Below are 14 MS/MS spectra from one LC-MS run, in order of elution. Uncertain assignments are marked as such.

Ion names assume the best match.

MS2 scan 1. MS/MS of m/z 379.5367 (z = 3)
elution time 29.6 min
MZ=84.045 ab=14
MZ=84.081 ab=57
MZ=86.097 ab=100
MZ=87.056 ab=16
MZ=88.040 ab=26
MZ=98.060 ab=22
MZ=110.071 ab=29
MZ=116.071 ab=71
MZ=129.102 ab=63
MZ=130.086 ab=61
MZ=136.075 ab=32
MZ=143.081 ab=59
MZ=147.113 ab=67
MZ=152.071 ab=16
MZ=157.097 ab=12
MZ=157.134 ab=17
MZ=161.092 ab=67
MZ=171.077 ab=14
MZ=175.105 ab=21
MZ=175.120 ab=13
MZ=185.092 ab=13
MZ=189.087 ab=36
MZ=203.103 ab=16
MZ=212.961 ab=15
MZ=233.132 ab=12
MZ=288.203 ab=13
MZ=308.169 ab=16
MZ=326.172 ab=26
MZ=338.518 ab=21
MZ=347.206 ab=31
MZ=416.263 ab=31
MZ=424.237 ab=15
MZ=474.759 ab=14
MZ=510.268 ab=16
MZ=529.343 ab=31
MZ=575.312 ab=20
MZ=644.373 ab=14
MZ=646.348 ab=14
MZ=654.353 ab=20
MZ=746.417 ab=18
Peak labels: L/I immonium 86.097, y1 147.113, a2 161.092, y1-H2O 129.102, y1-NH3 130.086, K-NH3 immonium 84.081, b2 189.087, Y immonium 136.075, H immonium 110.071, y6 746.417, y7(2+) 424.237, y8(2+) 474.759, b2-H2O 171.077
ID: STTTGH[Oxidation]LIYK 0.25

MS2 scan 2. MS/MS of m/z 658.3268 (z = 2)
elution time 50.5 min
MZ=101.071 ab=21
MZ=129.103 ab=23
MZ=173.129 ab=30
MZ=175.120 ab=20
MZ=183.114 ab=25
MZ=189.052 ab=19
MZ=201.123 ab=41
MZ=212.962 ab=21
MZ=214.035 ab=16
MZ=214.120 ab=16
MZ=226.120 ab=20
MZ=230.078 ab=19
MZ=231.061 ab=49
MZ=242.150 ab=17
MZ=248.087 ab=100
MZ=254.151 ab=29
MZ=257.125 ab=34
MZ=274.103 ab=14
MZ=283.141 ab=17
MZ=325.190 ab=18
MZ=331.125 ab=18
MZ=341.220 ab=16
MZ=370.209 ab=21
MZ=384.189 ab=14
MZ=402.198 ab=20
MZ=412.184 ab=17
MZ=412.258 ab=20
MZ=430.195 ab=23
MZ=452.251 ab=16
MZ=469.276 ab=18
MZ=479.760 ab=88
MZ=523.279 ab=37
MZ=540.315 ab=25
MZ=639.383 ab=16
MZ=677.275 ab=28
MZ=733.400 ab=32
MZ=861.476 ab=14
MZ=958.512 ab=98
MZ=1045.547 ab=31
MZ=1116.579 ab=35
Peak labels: y2 248.087, y2-NH3 231.061, b3 257.125, y7 677.275, b6 540.315, b4 370.209, a1 101.071, y2-H2O 230.078, b5 469.276, int(TGDG) 331.125, int(GAI) 242.150, int(GAIV) 341.220, b7 639.383, b5-NH3 452.251, int(TGD) 274.103
ID: QGAIVAVTGDGVND 0.90
Formula: C54H90N16O22; Calculated mass: 1314.6416 Da; Precursor error: -1.9 ppm; Share of listed intensity explained: 36%; Cleavages seen: 6 of 13; Termini: one end was not made by the enzyme

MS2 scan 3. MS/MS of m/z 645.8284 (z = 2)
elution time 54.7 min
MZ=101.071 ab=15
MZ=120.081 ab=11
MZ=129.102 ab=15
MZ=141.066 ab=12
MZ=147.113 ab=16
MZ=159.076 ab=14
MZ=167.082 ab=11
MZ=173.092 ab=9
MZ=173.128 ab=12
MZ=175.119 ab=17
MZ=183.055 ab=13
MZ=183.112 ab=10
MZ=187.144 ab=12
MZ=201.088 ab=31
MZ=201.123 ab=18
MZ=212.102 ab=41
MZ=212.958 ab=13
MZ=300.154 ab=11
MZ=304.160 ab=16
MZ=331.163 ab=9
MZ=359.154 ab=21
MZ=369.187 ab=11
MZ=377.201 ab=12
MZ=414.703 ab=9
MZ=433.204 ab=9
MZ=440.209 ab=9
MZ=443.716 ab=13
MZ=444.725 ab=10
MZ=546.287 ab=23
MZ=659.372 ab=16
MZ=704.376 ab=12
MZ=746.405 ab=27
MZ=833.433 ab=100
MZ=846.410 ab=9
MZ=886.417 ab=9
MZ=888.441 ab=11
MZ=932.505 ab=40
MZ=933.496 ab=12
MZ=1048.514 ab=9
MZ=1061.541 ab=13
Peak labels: y7 833.433, b3-H2O 212.102, y8 932.505, int(AE) 201.088, y6 746.405, y4 546.287, b4 359.154, int(SI) 201.123, y1 175.119, y2 304.160, y5 659.372, b2 159.076, y9 1061.541, int(SI-CO) 173.128, b2-H2O 141.066, int(AEV) 300.154, int(SI-H2O) 183.112, y3 433.204, a4 331.163, int(TA) 173.092, b5-H2O 440.209
ID: GTAEVSSILEER 0.99
Formula: C53H91N15O22; Calculated mass: 1289.6463 Da; Precursor error: -3.1 ppm; Share of listed intensity explained: 67%; Cleavages seen: 10 of 11; Termini: one end was not made by the enzyme

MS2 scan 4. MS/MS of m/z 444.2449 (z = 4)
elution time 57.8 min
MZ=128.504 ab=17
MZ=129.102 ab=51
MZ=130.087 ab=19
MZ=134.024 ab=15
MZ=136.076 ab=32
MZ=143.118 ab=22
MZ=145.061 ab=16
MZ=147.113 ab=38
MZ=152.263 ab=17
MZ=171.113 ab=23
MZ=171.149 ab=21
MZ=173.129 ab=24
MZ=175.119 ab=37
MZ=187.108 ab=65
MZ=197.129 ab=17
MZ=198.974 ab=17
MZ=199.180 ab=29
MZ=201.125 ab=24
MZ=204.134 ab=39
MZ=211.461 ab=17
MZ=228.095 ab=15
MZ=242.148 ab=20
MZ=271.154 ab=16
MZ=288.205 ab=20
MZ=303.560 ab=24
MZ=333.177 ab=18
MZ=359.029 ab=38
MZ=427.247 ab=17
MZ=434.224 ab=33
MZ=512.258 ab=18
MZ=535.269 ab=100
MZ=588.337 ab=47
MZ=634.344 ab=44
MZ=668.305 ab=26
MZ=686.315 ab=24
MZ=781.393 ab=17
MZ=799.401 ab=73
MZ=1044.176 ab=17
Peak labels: y5 535.269, b8 799.401, y2-NH3 187.108, y1-H2O 129.102, y6 634.344, y2 204.134, y1 147.113, y4 434.224, b7-H2O 668.305, int(SL-CO) 173.129, int(SL) 201.125, b7 686.315, int(IQ) 242.148, y1-NH3 130.087, y3 333.177, b10-NH3(2+) 512.258, b8-H2O 781.393, b2 271.154, int(SG) 145.061
ID: NRPSSGSLIQVVTTEGK as its M+1 isotope 0.99
Formula: C74H129N23O27; Calculated mass: 1771.9428 Da; Share of listed intensity explained: 60%; Cleavages seen: 9 of 16

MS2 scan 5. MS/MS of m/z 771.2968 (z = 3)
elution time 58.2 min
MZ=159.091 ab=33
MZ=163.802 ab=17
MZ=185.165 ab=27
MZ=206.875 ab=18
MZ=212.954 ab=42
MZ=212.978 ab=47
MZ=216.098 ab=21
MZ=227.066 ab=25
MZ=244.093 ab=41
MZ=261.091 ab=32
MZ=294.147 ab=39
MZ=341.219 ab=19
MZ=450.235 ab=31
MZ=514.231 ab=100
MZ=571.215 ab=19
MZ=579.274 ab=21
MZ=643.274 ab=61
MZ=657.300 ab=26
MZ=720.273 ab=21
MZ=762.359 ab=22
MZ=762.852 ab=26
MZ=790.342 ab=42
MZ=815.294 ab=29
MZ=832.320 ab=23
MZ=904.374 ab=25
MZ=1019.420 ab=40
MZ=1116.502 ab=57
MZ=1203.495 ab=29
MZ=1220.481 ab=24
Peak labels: y4 514.231, y5 643.274, y6 790.342, b2 244.093, y8 1019.420, y2 294.147, W immonium 159.091, int(EM) 261.091, y4-CH4SO 450.235, b7-NH3 815.294, b2-NH3 227.066, y7 904.374, y10 1220.481, b7 832.320, a2 216.098, y5-CH4SO 579.274
ID: DQN[Deamidated]GTWEMESNDNFEGYM[Oxidation]K 0.90
Formula: C96H134N24O39S2; Calculated mass: 2310.8681 Da; Precursor error: +0.2 ppm; Share of listed intensity explained: 61%; Cleavages seen: 9 of 18

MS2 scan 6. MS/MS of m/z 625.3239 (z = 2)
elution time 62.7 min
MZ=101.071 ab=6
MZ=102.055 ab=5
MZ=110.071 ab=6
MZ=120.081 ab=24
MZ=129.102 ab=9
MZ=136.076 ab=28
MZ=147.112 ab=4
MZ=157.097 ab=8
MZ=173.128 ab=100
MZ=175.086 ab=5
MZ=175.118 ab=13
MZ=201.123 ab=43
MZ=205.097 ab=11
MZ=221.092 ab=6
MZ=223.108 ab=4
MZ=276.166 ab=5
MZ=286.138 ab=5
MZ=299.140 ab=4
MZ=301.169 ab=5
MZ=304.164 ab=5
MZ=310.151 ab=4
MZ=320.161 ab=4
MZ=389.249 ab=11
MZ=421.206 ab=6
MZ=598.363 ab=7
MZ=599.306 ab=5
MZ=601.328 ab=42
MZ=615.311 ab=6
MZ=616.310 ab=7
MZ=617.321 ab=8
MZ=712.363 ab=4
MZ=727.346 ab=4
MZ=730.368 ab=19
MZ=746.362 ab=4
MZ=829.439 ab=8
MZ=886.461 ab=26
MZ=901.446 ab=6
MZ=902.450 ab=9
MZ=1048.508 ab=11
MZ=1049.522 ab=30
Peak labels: none made
ID: no peptide assigned

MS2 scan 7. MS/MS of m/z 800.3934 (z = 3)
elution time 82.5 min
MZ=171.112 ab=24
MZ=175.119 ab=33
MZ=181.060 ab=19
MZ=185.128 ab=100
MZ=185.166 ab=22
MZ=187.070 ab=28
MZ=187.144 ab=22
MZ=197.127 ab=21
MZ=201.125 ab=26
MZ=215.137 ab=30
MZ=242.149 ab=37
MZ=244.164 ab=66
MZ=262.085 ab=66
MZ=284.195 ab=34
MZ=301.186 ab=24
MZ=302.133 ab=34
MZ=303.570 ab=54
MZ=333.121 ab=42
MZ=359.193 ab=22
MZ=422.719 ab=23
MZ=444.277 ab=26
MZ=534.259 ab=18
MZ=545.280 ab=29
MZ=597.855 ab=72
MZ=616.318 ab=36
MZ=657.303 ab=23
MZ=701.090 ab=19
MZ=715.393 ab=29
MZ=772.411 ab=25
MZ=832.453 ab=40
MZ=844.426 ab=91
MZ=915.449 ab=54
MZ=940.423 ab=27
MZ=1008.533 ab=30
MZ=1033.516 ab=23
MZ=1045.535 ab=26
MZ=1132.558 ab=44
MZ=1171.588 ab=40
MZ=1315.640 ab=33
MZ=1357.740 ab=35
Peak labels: b8 844.426, b2 262.085, y10 1132.558, b3 333.121, int(AIG) 242.149, b6 616.318, y6 715.393, y9 1045.535, y7 772.411, y19(2+) 1033.516
ID: NM[Oxidation]AIGIDLGTTYSC[Propionamide]VGVFQHGK as its M+1 isotope 0.90
Formula: C104H164N28O33S2; Calculated mass: 2397.1457 Da; Share of listed intensity explained: 29%; Cleavages seen: 8 of 21

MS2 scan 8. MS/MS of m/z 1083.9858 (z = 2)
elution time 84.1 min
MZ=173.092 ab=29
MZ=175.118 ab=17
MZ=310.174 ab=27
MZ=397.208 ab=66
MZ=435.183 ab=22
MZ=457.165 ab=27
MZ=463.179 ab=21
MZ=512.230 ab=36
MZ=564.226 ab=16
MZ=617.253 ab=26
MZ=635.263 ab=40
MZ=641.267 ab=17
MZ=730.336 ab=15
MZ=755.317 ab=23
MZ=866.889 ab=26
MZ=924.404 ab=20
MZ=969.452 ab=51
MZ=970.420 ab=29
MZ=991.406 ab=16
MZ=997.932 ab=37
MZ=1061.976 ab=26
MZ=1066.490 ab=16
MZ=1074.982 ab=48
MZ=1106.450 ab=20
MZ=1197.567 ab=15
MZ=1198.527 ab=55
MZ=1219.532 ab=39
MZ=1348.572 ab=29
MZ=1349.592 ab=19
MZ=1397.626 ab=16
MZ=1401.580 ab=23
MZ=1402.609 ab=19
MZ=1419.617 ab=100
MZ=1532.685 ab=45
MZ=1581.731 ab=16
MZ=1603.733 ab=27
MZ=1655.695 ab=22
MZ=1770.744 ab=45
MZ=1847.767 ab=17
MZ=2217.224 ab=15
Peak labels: y12 1419.617, y3 397.208, b11 1198.527, y8 969.452, prec-H2O(2+) 1074.982, b16 1770.744, y13 1532.685, b6 635.263, y10 1219.532, y17(2+) 997.932, y4 512.230, b2 173.092, y11 1348.572, y2 310.174, y14 1603.733, b6-H2O 617.253, y15(2+) 866.889, y6 755.317, y12-H2O 1401.580, b4 435.183, int(AFDE) 463.179, y16(2+) 924.404, y9 1106.450, y12-NH3 1402.609, y16 1847.767, y5 641.267, b5 564.226, b7-H2O 730.336
ID: TAFDEAIAELDTLNEDSYK plus a sodium ion in place of a proton (+21.982 Da), site not determined 0.90

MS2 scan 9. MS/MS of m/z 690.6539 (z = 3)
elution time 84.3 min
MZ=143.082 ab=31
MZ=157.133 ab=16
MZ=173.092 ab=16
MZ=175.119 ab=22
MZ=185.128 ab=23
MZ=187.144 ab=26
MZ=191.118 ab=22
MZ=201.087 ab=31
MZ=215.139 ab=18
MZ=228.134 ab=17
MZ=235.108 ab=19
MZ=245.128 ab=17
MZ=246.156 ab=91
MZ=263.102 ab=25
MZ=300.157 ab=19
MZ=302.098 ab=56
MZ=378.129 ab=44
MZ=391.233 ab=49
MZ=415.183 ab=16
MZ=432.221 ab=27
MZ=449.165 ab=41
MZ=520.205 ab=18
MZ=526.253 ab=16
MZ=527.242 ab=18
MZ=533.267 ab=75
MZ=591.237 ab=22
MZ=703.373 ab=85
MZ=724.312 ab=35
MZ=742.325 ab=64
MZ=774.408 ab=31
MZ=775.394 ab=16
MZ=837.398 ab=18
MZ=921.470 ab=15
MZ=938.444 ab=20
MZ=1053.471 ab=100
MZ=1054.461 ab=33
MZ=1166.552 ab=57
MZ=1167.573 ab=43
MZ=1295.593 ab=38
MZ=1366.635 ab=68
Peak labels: y9 1053.471, y12 1366.635, y6 742.325, y10 1166.552, int(DDA) 302.098, int(FDD) 378.129, int(AFDD) 449.165, y11 1295.593, y6-H2O 724.312, b2 143.082, b6 591.237, y8 938.444, int(DAI) 300.157, y9(2+) 527.242, b5 520.205, y7-H2O 837.398, y4 526.253, int(DDAI) 415.183
ID: AAFDDAIAELDT[Dehydrated]LSEESYK 0.40; else AAFDDAIAELDTLSE[Dehydrated]ESYK 0.15; else AAFDDAIAELDTLS[Dehydrated]EESYK 0.15
These differ only in where the modification sits.

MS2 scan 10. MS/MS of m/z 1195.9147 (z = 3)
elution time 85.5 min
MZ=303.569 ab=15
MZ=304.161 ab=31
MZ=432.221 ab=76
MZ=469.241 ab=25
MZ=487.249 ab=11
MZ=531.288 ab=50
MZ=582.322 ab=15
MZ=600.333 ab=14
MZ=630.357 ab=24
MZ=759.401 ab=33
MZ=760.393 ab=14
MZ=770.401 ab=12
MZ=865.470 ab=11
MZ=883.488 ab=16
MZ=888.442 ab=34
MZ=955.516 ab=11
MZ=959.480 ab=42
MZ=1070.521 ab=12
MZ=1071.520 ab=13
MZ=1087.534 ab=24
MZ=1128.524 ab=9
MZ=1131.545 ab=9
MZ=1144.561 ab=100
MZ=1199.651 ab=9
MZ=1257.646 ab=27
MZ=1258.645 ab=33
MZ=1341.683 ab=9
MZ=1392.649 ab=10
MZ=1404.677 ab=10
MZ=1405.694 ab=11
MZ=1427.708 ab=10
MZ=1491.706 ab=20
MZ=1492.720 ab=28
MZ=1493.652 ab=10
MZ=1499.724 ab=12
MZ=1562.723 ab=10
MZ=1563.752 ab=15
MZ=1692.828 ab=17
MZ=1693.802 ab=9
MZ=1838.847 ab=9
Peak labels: y10 1144.561, y3 432.221, y4 531.288, y8 959.480, y7 888.442, y6 759.401, y11 13C 1258.645, y2 304.161, y13 13C 1492.720, y11 1257.646, b6-H2O 469.241, y5 630.357, y9 1087.534, y13 1491.706, b10-H2O 883.488, b7-H2O 582.322, b7 600.333, y9-NH3 13C 1071.520, b9-H2O 770.401, y9-NH3 1070.521, b6 487.249, y13-CH4SO 1427.708, y14 1562.723, y12 1404.677, b13 1199.651, y16 1838.847
ID: ASGATVLSTLANLEGEETFEASM[Oxidation]LGQAEEVVQER as its M+3 isotope 0.98
Formula: C150H244N40O59S; Calculated mass: 3581.7043 Da; Share of listed intensity explained: 81%; Cleavages seen: 17 of 33

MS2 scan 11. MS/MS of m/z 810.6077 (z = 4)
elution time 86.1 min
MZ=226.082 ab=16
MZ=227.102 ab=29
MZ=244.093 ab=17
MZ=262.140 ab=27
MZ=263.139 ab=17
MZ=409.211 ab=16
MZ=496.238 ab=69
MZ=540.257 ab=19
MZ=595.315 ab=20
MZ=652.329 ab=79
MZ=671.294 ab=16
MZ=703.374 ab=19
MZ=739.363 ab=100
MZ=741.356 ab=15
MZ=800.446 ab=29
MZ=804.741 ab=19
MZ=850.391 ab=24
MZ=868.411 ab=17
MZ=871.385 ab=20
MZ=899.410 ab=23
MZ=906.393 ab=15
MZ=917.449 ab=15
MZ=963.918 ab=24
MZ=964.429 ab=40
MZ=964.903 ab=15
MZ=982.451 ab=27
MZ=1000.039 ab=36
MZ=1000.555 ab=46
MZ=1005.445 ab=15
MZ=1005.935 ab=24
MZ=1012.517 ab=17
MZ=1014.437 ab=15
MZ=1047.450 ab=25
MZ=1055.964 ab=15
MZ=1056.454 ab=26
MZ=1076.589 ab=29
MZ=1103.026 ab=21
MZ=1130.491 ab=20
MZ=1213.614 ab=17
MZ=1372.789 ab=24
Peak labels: y7 739.363, y6 652.329, y4 496.238, y9-H2O 964.429, y2 262.140, y9 982.451, b18-NH3(2+) 1056.454, b17-NH3(2+) 1005.935, b16(2+) 963.918, y8-H2O 850.391, y5 595.315, b5 540.257, y8 868.411, int(EN) 244.093, int(EN-H2O) 226.082, y3 409.211, b6 671.294, b18-H2O(2+) 1055.964, b17(2+) 1014.437, b15(2+) 906.393, b17-H2O(2+) 1005.445
ID: MTVAHMWFDNQIHEADTTENQ[Deamidated]SGVSFDK 0.60; else MTVAHMWFDNQIHEADTTEN[Deamidated]QSGVSFDK 0.25
These differ only in where the modification sits.

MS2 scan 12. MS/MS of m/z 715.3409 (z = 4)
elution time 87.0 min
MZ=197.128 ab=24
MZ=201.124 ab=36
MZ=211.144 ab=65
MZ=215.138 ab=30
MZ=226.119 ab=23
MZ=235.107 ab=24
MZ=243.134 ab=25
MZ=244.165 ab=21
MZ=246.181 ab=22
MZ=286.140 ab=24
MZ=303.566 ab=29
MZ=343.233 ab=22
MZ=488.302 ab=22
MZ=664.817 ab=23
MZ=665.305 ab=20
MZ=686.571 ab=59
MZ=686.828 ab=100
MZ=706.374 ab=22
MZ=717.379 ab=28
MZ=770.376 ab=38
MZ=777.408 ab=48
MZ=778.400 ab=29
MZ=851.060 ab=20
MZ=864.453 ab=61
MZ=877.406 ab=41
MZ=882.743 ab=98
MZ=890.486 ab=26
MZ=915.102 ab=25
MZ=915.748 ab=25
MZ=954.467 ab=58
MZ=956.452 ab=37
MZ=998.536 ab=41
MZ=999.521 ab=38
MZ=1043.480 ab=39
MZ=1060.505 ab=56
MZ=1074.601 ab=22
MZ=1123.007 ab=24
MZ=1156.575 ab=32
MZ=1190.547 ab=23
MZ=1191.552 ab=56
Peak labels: b2 211.144, y10 1191.552, y9 1060.505, y9-NH3 1043.480, b11 1156.575, y6 717.379, y19(2+) 1123.007, y11(2+) 664.817, y2 246.181, y4 488.302
ID: LPPSFAGNKDELMQ[Deamidated]HMDEVNDELVK as its M+1 isotope 0.35; else LPPSFAGNKDELMQHMDEVNDELVK as its M+2 isotope 0.25; else LPPSFAGN[Deamidated]KDELMQHMDEVNDELVK as its M+1 isotope 0.25
The 1 Da shift has two readings: isotope or deamidation.

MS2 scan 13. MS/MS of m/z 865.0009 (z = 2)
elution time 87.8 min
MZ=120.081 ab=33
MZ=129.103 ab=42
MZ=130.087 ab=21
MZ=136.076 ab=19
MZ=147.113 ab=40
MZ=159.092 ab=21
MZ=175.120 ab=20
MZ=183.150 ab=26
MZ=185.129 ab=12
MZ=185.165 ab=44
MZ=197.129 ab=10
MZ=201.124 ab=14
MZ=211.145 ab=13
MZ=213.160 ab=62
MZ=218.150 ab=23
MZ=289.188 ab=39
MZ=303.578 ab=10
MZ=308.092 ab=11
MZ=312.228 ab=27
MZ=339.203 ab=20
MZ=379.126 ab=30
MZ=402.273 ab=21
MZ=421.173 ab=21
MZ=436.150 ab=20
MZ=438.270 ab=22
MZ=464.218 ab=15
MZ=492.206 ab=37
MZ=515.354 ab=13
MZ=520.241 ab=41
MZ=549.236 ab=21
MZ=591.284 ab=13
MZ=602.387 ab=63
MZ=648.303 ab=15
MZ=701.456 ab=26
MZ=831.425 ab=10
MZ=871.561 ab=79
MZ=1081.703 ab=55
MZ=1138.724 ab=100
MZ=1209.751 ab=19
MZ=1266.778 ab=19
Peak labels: y12 1138.724, y9 871.561, y6 602.387, b2 213.160, y11 1081.703, a2 185.165, y1-H2O 129.103, b5 520.241, y1 147.113, y3 289.188, int(VC[Trioxidation]GA) 379.126, b3 312.228, int(PI-CO) 183.150, y7 701.456, y2 218.150, int(LVC[Trioxidation]G) 421.173, y4 402.273, y1-NH3 130.087, int(AGPI) 339.203, y14 1266.778, y13 1209.751, b7 648.303, y2-NH3 201.124, int(PI) 211.145, b6 591.284, y5 515.354, int(LA) 185.129, int(VC[Trioxidation]G) 308.092
ID: VLVC[Trioxidation]GAGPIGLVSLLAAK 0.90
Formula: C77H137N19O23S; Calculated mass: 1727.9855 Da; Precursor error: +1.0 ppm; Share of listed intensity explained: 79%; Cleavages seen: 14 of 17

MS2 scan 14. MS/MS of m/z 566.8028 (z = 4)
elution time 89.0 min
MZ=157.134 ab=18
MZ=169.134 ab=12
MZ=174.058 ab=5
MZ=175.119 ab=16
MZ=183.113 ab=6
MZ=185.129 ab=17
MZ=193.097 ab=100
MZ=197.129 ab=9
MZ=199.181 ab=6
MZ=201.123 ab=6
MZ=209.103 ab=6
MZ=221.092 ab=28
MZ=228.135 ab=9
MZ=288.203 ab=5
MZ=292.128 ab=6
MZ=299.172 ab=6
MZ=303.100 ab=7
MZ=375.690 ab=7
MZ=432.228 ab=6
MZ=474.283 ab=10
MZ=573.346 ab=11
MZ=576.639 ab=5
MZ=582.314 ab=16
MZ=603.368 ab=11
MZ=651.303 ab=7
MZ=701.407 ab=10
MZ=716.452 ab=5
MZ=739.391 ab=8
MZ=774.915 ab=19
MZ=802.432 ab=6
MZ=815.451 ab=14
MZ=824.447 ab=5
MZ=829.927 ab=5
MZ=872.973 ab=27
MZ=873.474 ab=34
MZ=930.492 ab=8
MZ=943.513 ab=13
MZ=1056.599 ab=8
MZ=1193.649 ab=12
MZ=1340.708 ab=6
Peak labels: a2 193.097, y15(2+) 13C 873.474, b2 221.092, y15(2+) 872.973, y13(2+) 774.915, int(AL-CO) 157.134, int(AL) 185.129, y1 175.119, y15(3+) 582.314, y7 815.451, y8 943.513, int(PV-CO) 169.134, y10 1193.649, y4 573.346, y3 474.283, y6 701.407, int(PV) 197.129, int(LN) 228.135, y12(2+) 739.391, y9 1056.599, int(ALN) 299.172, b3 292.128, int(AH) 209.103, y11 1340.708, y14(2+) 824.447
ID: GYALNPVAHFHLQNGAVLWR as its M+1 isotope 0.90; else GYALN[Deamidated]PVAHFHLQNGAVLWR 0.05
The 1 Da shift has two readings: isotope or deamidation.
Formula: C106H155N31O25; Calculated mass: 2262.1810 Da; Share of listed intensity explained: 82%; Cleavages seen: 15 of 19

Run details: This sample is of Bos taurus origin. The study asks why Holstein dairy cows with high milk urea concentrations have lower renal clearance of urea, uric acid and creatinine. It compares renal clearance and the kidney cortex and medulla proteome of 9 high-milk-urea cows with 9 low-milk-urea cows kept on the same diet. Peptides were generated by digestion with trypsin. Tandem mass spectra were obtained on Q Exactive HF.